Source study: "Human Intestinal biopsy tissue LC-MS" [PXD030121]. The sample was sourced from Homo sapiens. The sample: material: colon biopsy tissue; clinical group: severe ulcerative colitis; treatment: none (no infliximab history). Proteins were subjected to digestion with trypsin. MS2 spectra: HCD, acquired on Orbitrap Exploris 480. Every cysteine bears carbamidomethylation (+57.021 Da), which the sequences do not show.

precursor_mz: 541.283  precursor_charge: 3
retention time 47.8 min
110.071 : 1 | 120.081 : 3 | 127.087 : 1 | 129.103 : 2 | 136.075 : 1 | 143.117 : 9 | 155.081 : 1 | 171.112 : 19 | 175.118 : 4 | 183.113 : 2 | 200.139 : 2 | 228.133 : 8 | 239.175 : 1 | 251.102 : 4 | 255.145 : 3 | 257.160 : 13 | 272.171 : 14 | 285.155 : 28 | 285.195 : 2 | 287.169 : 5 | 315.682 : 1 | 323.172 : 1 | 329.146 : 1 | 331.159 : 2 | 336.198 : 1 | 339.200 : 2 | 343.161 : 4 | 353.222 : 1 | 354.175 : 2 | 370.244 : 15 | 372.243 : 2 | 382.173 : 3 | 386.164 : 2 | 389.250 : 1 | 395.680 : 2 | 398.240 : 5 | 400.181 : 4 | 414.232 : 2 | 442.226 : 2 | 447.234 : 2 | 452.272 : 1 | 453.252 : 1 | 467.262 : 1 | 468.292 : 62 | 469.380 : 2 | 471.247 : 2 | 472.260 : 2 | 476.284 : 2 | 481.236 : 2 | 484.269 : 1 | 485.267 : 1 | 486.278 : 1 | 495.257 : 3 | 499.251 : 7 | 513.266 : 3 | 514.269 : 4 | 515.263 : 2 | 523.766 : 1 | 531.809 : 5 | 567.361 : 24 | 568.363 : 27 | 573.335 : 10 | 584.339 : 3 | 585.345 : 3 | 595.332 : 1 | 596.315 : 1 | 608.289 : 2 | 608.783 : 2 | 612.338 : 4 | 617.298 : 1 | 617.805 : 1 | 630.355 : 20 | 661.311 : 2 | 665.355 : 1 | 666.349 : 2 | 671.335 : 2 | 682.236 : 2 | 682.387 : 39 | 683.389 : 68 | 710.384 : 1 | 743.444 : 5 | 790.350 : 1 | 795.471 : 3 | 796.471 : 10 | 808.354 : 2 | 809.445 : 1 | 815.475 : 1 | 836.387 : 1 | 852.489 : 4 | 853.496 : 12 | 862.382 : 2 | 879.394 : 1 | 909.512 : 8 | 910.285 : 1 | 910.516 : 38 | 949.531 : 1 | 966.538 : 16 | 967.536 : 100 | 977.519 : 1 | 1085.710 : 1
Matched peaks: 175.118 = y(1); 389.250 = y(3); 476.284 = y(4); 573.335 = y(5); 287.169 = y(5)²⁺; 630.355 = y(6); 315.682 = y(6)²⁺; 743.444 = y(7); 472.260 = y(9)²⁺; 447.234 = b(3); 808.354 = b(6); 879.394 = b(7); 617.298 = b(11)²⁺; 612.338 = y(6)-H2O; 796.471 = y(8)-H2O; 514.269 = y(10)-NH3²⁺; 661.311 = b(5)-H2O; 331.159 = b(5)-H2O²⁺; 790.350 = b(6)-H2O; 395.680 = b(6)-H2O²⁺; 862.382 = b(7)-NH3; 608.289 = b(11)-H2O²⁺; 608.783 = b(11)-NH3²⁺; 120.081 = Imm-F
Rank 1: FK[Carbamyl]QMTEAIGPSTIR
Confidence: 0.30
Competing matches: [Carbamyl]-FKQMTEAIGPSTIR (prob. 0.10); none of these (prob. 0.60)
These differ only in where the modification sits.
Measured neutral mass: 1620.827 Da